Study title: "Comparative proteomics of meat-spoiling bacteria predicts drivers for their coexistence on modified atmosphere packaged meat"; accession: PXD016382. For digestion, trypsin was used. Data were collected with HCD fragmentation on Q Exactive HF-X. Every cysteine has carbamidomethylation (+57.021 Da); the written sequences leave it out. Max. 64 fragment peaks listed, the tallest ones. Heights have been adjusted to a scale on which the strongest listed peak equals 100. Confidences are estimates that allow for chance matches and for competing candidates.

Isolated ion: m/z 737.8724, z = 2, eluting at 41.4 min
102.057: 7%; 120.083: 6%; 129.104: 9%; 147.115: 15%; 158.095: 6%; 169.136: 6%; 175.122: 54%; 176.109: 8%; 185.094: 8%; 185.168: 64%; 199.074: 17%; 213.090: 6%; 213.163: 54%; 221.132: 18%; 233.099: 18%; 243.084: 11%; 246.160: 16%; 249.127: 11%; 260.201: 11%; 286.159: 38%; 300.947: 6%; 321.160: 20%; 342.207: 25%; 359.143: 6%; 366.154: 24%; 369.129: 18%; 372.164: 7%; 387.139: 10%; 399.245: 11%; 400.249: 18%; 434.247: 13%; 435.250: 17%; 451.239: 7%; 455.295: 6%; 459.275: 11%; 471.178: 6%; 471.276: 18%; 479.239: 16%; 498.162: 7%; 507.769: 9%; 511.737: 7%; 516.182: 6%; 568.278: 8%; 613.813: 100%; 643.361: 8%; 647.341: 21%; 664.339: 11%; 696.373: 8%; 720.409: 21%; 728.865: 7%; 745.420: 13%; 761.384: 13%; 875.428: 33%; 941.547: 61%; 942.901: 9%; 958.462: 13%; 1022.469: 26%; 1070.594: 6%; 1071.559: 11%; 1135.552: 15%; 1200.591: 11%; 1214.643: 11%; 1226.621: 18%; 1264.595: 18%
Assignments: y1+ +K = 147.115 | y7+ = 745.420 | y9+ +PV = 941.547 | y9++ = 471.276 | y10+ +E = 1070.594 | y12+ +GS = 1214.643 | y1-H2O+ = 129.104 | y13-H2O++ = 664.339 | b2-H2O+ = 243.084 | b4-H2O+ = 387.139 | b5-H2O+ = 516.182 | a1+ = 102.057 | a2+ = 233.099 | parent-H2O++ = 728.865
Rank 1: EMGSEPVADDVVVK
Certainty: very likely
Modified residues: none; Theoretical neutral mass: 1473.7021 Da; Precursor error: +19.1 ppm; Backbone bonds with an ion: 5 of 13; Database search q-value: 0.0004